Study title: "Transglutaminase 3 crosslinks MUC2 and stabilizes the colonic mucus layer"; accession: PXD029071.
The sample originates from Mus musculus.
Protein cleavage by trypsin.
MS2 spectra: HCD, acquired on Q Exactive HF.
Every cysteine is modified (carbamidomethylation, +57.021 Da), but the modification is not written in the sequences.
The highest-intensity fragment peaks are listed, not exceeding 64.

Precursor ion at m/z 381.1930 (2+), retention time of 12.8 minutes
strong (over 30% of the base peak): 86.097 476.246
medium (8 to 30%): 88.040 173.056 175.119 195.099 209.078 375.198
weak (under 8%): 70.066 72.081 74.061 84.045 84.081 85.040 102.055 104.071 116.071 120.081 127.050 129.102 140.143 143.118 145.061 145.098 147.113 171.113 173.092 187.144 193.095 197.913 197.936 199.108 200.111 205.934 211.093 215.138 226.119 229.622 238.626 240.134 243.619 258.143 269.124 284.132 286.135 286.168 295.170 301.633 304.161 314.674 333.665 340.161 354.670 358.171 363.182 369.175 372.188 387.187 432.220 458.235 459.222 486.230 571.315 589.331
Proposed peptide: DGITAER
P(correct): 50%
Close rivals: DGLTAER - 50%
These differ only by I and L, which have the same mass.
Annotation for the first candidate: {"y1": 175.119, "y2": 304.161, "y3": 375.198, "y4": 476.246, "y4^2+": 238.626, "y5": 589.331, "y5^2+": 295.170, "b2": 173.056, "b4": 387.187, "y3-NH3": 358.171, "y4-H2O": 458.235, "y4-NH3": 459.222, "y4-H2O^2+": 229.622, "y5-H2O": 571.315, "y6-H2O^2+": 314.674, "b4-H2O": 369.175, "a1": 88.040, "a2": 145.061, "a3": 258.143, "precursor-H2O^2+": 372.188, "int. GI-CO": 143.118, "int. TA-CO": 145.098, "int. GI": 171.113, "int. TA": 173.092, "int. IT-CO": 187.144, "int. IT": 215.138, "imm T": 74.061, "imm E-H2O": 84.045, "imm L/I": 86.097, "imm E": 102.055}